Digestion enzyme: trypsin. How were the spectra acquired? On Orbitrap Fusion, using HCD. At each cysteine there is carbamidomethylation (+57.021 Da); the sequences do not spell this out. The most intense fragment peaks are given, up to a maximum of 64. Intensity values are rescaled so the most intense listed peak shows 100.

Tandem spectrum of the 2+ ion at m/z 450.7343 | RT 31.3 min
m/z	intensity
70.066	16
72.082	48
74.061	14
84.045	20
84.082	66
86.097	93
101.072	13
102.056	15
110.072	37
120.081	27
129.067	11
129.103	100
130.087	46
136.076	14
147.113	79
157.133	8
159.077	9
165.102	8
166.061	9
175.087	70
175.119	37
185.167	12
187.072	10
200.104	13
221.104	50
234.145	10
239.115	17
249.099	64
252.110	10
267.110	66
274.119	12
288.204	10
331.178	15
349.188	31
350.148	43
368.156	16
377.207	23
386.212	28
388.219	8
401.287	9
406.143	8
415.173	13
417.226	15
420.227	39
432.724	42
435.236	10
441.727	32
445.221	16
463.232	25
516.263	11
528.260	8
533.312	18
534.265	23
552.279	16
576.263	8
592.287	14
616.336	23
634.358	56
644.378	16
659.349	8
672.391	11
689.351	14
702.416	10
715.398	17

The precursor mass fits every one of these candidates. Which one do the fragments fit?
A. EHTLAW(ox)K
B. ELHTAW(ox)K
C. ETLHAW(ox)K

A, that is, EHTLAW(ox)K. The b and y ion matches total 9 for A, 5 for B and 5 for C.

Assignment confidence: high
Peaks accounted for: 74.061 -> imm. T, 84.045 -> imm. E-H2O, 84.082 -> imm. K-NH3, 86.097 -> imm. L/I, 102.056 -> a1+, 110.072 -> imm. H, 129.103 -> y1-H2O+, 130.087 -> y1-NH3+, 147.113 -> y1+, 239.115 -> a2+, 249.099 -> b2-H2O+, 267.110 -> b2+, 274.119 -> internal-AW(ox), 331.178 -> y2-H2O+, 349.188 -> y2+, 350.148 -> b3-H2O+, 368.156 -> b3+, 377.207 -> y6-H2O++, 386.212 -> y6++, 420.227 -> y3+, 441.727 -> prec-H2O++, 463.232 -> b4-H2O+, 533.312 -> y4+, 534.265 -> b5-H2O+, 552.279 -> b5+, 634.358 -> y5+